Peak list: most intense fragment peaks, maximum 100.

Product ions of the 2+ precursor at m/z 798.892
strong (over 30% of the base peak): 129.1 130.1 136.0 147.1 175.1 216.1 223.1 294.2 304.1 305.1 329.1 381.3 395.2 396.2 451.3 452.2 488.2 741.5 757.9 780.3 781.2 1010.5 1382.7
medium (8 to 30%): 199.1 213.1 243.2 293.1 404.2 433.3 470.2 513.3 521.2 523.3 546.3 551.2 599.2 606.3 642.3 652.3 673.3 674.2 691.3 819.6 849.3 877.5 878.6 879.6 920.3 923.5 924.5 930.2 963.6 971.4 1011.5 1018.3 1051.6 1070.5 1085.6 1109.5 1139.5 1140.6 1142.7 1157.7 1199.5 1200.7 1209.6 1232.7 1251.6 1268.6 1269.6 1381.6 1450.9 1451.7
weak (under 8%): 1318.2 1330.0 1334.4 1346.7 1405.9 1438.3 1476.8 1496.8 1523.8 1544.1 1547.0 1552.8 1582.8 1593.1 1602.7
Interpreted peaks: 147.1 is y1; 546.3 is y6; 923.5 is y9; 1010.5 is y10; 1139.5 is y11; 1268.6 is y12; 1381.6 is y13; 691.3 is y13++; 216.1 is b2; 329.1 is b3; 1051.6 is b9; 1209.6 is b11; 129.1 is y1-H2O; 1251.6 is y12-NH3; 199.1 is b2-NH3; 1011.5 is y10 iso1; 1140.6 is y11 iso1; 1269.6 is y12 iso1
Putative peptide: SQLEESEFTSAAAVK
Estimated confidence: confident, 99%
Calculated mass: 1595.7679 Da; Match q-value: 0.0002; Residues whose order the peaks leave open: S1-Q2, E7-T9, S10-A11, A12-V14

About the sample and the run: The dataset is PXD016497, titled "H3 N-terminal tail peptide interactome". Species of origin: Xenopus laevis. The sample: material: egg extract; extract: biotinylated H3.3 N-terminal tail peptide pull-down, streptavidin beads. The protease used was trypsin. Acquired on Orbitrap Fusion with HCD. The fragment scans are low resolution (about ±0.5 m/z).